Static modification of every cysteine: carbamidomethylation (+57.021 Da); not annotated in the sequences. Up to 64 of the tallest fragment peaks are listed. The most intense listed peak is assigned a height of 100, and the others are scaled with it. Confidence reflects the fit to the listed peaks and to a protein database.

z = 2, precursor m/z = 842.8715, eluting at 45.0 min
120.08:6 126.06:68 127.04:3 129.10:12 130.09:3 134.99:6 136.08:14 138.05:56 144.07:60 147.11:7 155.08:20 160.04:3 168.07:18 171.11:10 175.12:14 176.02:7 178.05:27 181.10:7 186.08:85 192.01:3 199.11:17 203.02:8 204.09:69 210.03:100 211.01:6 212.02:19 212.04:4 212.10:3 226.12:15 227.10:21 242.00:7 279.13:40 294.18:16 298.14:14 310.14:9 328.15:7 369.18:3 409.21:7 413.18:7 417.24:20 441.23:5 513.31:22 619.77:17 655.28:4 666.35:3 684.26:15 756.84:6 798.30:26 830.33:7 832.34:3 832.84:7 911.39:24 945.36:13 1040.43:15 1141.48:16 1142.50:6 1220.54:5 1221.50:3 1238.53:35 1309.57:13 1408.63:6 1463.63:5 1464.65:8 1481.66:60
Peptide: ATAPTELNCDDFK, carrying O-linked sugar of composition HexNAc1 (+203.079 Da) at an undetermined site
Probability correct: 90%
Peak annotations:
186.08	oxonium HexNAc-H2O
204.09	oxonium HexNAc
144.07	oxonium HexNAc fragment
1481.66	Y0
138.05	oxonium HexNAc fragment
1238.53	y10
798.30	y6
911.39	y7
155.08	b2-H2O
168.07	oxonium HexNAc-2H2O
199.11	internal PT
619.77	y10^2
294.18	y2
1141.48	y9
226.12	b3-H2O
1040.43	y8
684.26	y5
1309.57	y11
129.10	y1-H2O
171.11	internal PT-CO
310.14	internal PTE-H2O
181.10	internal PT-H2O
328.15	internal PTE
409.21	y3
147.11	y1
120.08	F immonium
655.28	y11^2
130.09	y1-NH3
1221.50	y10-NH3
666.35	b7-H2O

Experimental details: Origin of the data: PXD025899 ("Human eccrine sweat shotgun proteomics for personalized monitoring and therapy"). The sample under study is from Homo sapiens. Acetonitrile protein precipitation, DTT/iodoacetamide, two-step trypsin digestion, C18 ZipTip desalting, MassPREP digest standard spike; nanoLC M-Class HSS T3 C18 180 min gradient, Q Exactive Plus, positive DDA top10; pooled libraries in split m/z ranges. Sample details: run type: pooled QC. The proteins underwent trypsin digestion. Mass spectrometer Q Exactive Plus, fragmentation HCD.